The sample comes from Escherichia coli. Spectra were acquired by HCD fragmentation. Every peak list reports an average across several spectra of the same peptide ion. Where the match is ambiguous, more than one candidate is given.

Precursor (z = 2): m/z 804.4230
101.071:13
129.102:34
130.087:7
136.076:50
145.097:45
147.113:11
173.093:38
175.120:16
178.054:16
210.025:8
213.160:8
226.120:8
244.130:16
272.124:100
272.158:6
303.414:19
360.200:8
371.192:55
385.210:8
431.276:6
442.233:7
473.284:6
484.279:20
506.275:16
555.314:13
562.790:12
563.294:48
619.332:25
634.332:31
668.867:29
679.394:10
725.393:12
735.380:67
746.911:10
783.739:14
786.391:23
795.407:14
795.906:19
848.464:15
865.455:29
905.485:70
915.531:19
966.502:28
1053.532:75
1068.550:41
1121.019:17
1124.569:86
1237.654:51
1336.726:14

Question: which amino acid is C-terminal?
K, that is, lysine.

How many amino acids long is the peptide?
Peptide length = 15 residues.

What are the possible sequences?
- DGVVLASTGETFRQK - firm, 99%

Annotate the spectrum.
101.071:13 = imm Q
129.102:34 = y1-H2O
130.087:7 = y1-NH3
136.076:50 = unknown
145.097:45 = unknown
147.113:11 = y1
173.093:38 = unknown
175.120:16 = unknown
178.054:16 = unknown
210.025:8 = unknown
213.160:8 = internal VL
226.120:8 = unknown
244.130:16 = a3
272.124:100 = b3
272.158:6 = internal LAS
303.414:19 = unknown
360.200:8 = unknown
371.192:55 = b4
385.210:8 = unknown
431.276:6 = y3
442.233:7 = unknown
473.284:6 = unknown
484.279:20 = b5
506.275:16 = unknown
555.314:13 = b6
562.790:12 = y10^2
563.294:48 = unknown
619.332:25 = y11^2
634.332:31 = unknown
668.867:29 = y12^2
679.394:10 = y5
725.393:12 = unknown
735.380:67 = unknown
746.911:10 = y14^2
783.739:14 = unknown
786.391:23 = unknown
795.407:14 = unknown
795.906:19 = precursor-NH3^2
848.464:15 = unknown
865.455:29 = y7
905.485:70 = unknown
915.531:19 = unknown
966.502:28 = y8
1053.532:75 = y9
1068.550:41 = unknown
1121.019:17 = unknown
1124.569:86 = y10
1237.654:51 = y11
1336.726:14 = y12